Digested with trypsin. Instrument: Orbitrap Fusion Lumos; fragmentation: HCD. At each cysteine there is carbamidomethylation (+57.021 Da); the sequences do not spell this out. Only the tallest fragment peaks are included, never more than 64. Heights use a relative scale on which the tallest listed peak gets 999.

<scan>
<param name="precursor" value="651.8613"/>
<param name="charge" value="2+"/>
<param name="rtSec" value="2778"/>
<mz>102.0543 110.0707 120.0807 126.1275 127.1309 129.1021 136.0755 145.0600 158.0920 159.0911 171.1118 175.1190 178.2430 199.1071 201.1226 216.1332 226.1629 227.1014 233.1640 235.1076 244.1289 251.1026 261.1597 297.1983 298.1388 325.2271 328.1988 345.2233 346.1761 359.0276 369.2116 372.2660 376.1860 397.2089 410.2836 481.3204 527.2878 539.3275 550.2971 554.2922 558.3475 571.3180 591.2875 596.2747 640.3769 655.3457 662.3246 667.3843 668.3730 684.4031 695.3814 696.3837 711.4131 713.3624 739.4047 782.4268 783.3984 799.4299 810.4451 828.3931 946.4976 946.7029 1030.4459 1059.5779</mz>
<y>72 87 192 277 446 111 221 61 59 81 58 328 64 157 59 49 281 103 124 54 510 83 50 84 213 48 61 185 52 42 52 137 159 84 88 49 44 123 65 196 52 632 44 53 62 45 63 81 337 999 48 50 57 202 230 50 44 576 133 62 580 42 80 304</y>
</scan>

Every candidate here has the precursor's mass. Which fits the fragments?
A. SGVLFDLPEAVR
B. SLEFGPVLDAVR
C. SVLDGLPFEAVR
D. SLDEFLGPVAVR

Chosen: A (SGVLFDLPEAVR).

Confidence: fairly high
Ions assigned:
| m/z | ion |
|---|---|
| 102.05 | imm. E |
| 120.08 | imm. F |
| 145.06 | b2 |
| 158.09 | y1-NH3 |
| 171.11 | int(AV) |
| 175.12 | y1 |
| 199.11 | int(PE-CO) |
| 216.13 | a3 |
| 227.10 | int(PE) |
| 233.16 | int(LF-CO) |
| 244.13 | b3 |
| 261.16 | int(LF) |
| 298.14 | int(PEA) |
| 328.20 | y3-NH3 |
| 345.22 | y3 |
| 376.19 | int(LFD) |
| 397.21 | int(PEAV) |
| 554.29 | y5-NH3 |
| 571.32 | y5 |
| 684.40 | y6 |
| 799.43 | y7 |
| 946.50 | y8 |
| 1059.58 | y9 |